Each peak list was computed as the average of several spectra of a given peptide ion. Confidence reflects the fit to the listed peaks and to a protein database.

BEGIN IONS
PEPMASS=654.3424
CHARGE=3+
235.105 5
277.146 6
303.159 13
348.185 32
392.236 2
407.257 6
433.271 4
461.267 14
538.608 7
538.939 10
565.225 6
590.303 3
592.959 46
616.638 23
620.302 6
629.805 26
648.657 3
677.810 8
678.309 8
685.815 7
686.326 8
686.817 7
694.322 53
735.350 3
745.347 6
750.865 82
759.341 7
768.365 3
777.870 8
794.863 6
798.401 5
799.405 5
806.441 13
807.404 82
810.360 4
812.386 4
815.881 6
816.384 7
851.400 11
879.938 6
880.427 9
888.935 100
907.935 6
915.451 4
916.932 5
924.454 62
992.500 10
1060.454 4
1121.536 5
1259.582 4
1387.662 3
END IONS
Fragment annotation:
y3: 407.26
y6: 806.44
y8: 992.50
y9: 1121.54
y10++: 629.81
y11++: 694.32
y12++: 750.87
y13++: 807.40
y13+++: 538.61
y14++: 888.94
y14+++: 592.96
y15++: 924.45
y15+++: 616.64
b3: 348.19
b4: 461.27
b13++: 777.87
b14++: 851.40
b15++: 907.94
y11-NH3++: 685.82
y13-H2O++: 798.40
y14-H2O++: 879.94
y14-NH3++: 880.43
y15-H2O++: 915.45
a4: 433.27
precursor-NH3+++: 648.66
int. AY: 235.11
int. YL: 277.15
y13+++ M+1: 538.94
y11-NH3++ M+1: 686.33
y11-NH3++ M+2: 686.82
Candidates:
- LAYLIEHEADRNEFLK	secure
Calculated mass: 1960.0054 Da | Matched intensity: 86%

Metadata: Organism(s): Zea mays. Precursor fragmentation: CID.